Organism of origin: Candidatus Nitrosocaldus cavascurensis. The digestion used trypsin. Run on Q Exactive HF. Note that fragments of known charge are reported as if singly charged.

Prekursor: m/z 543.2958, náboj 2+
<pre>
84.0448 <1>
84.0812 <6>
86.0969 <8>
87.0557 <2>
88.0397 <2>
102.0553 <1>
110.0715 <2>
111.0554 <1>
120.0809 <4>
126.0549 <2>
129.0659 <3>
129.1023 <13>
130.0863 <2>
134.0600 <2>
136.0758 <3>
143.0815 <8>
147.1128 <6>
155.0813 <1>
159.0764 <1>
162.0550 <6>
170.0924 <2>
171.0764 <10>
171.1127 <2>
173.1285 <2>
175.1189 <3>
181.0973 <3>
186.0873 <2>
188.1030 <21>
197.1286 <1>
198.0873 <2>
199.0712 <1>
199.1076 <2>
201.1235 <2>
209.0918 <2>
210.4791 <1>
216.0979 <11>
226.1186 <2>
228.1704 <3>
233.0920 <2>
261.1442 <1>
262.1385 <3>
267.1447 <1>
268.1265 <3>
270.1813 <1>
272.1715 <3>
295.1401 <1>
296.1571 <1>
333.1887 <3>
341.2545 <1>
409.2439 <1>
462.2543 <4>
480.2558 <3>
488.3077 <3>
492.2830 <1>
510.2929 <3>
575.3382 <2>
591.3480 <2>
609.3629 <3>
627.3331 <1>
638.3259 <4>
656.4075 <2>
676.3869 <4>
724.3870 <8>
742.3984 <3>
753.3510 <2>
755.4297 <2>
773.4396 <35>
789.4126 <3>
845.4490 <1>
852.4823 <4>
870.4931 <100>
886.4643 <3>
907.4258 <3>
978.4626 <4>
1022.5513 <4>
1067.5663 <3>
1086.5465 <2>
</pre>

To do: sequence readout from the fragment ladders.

A precursor at m/z 543.2958 with charge 2+ means a neutral mass of 1084.577 Da.

Start at 19.018 (water plus a proton) and follow the y series from the C-terminus:
y1 147.1128: +128.0950 = K
y2 262.1385: +115.0257 = D
y4 462.2543: +200.1158 = a gap consistent with L/I + S, or T + V
y5 575.3382: +113.0839 = L/I
y6 676.3869: +101.0487 = T
y7 773.4396: +97.0527 = P
y8 870.4931: +97.0535 = P
The last y ion falls 215.09 short of MH+, which corresponds to a gap consistent with N + T, or Q + S

Together the steps give {215.09}PPTL{200.1158}DK, with each open stretch written as its mass. Mass does not tell L from I, so L stands for either.

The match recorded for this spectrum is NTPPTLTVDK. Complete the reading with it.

- NT: calculated 215.091, observed 215.09
- TV: calculated 200.116, observed 200.1158
Whole peptide: calculated 1084.576 Da, measured 1084.577.

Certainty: high, 99%
Annotation: imm K-NH3 84.0812, imm L/I 86.0969, a1 87.0557, imm D 88.0397, y1-H2O 129.1023, y1-NH3 130.0863, y1 147.1128, internal TP-CO 171.1127, internal TV-CO 173.1285, internal TP-H2O 181.0973, a2 188.1030, b2-H2O 198.0873, b2-NH3 199.0712, internal TP 199.1076, internal TV 201.1235, b2 216.0979, y2 262.1385, b3-H2O 295.1401, internal PPTL 409.2439, y4 462.2543, internal PPTLT 510.2929, y5 575.3382, internal PPTLTV 609.3629, internal PTLTVD 627.3331, y6 676.3869, y7-H2O 755.4297, y7 773.4396, y8-H2O 852.4823, y8 870.4931